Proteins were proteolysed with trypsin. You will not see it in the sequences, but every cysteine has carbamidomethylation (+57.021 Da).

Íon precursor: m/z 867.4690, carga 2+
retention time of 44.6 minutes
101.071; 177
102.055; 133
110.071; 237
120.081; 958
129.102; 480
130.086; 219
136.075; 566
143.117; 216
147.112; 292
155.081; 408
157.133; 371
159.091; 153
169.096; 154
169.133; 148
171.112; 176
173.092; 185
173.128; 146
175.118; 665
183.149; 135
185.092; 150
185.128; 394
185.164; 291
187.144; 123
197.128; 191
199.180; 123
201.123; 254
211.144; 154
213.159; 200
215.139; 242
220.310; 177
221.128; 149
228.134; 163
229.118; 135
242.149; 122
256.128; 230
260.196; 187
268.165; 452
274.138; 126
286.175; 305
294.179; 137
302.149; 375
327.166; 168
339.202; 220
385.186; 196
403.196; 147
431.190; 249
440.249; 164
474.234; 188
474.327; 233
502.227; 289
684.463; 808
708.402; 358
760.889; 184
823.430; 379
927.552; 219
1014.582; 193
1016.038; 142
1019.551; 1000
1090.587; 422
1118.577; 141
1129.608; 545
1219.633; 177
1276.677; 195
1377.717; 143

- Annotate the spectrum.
  120.081 imm. F | 129.102 y1-H2O | 130.086 y1-NH3 | 147.112 y1 | 157.133 a2 | 185.128 b2 | 256.128 internal TAT-H2O | 260.196 y2 | 268.165 b3-H2O | 274.138 internal TAT | 286.175 b3 | 339.202 b4-H2O | 440.249 b5-H2O | 474.327 y4 | 684.463 y6 | 823.430 y16-NH3++ | 927.552 y9 | 1014.582 y10 | 1129.608 y11 | 1276.677 y12 | 1377.717 y13

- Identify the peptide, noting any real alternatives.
  ALTATFDSGADPITIIK
Confidence: confident, 99%
Close rivals: none

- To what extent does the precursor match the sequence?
  The m/z calculates to 867.4696, so the error is -0.7 ppm.

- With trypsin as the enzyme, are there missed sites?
  Zero.

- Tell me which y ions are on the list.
  y1, y2, y4, y6, y9, y10, y11, y12 and y13.